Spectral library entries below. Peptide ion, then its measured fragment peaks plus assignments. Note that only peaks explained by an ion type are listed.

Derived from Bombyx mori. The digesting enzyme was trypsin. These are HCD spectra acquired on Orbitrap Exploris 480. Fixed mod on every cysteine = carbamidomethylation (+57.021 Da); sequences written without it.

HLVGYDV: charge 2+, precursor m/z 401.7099
m/z 86.097: 100 [imm. L/I]
m/z 88.040: 22 [imm. D]
m/z 110.072: 30 [imm. H]
m/z 118.087: 36 [y1]
m/z 136.076: 30 [imm. Y]
m/z 223.156: 24 [a2]
m/z 233.114: 9 [y2]
m/z 251.151: 30 [b2]
m/z 332.208: 11 [b3-H2O]
m/z 350.220: 7 [b3]
m/z 407.241: 15 [b4]
m/z 542.312: 7 [a5]
m/z 570.305: 8 [b5]
m/z 685.334: 9 [b6]
Estimated confidence: firm, 99%

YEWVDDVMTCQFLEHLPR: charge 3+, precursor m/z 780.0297
m/z 175.120: 29 [y1]
m/z 265.119: 100 [a2]
m/z 272.173: 72 [y2]
m/z 293.114: 64 [b2]
m/z 330.131: 48 [VDD internal]
m/z 385.257: 24 [y3]
m/z 479.194: 18 [b3]
m/z 522.317: 35 [y4]
m/z 650.829: 18 [y10++]
m/z 651.355: 43 [y5]
m/z 716.349: 22 [y11++]
m/z 764.447: 27 [y6]
m/z 880.912: 23 [y14++]
m/z 911.513: 35 [y7]
m/z 930.453: 18 [y15++]
m/z 1039.571: 25 [y8]
m/z 1199.604: 44 [y9]
m/z 1300.650: 58 [y10]
m/z 1431.693: 42 [y11]
Estimated confidence: firm, 99%

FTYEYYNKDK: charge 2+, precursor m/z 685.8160
m/z 147.113: 29 [y1]
m/z 221.129: 100 [a2]
m/z 231.114: 30 [b2-H2O]
m/z 237.124: 50 [TY-CO internal]
m/z 243.147: 20 [NK internal]
m/z 249.124: 47 [b2]
m/z 262.141: 20 [y2]
m/z 265.119: 49 [TY internal]
m/z 293.114: 39 [YE internal]
m/z 390.236: 22 [y3]
m/z 394.174: 24 [b3-H2O]
m/z 456.178: 14 [YEY internal]
m/z 504.282: 32 [y4]
m/z 561.760: 14 [y8++]
m/z 612.280: 10 [y9++]
m/z 650.320: 10 [y5-NH3]
m/z 667.346: 39 [y5]
m/z 830.407: 74 [y6]
m/z 941.441: 14 [y7-H2O]
m/z 959.449: 61 [y7]
m/z 1122.514: 64 [y8]
m/z 1223.561: 22 [y9]
Estimated confidence: firm, 99%

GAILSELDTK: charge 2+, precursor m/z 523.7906
m/z 129.103: 100 [y1-H2O]
m/z 130.086: 32 [y1-NH3]
m/z 147.113: 81 [y1]
m/z 242.151: 43 [b3]
m/z 248.161: 51 [y2]
m/z 363.189: 28 [y3]
m/z 476.276: 21 [y4]
m/z 692.339: 79 [y6]
m/z 805.429: 57 [y7]
Estimated confidence: firm, 99%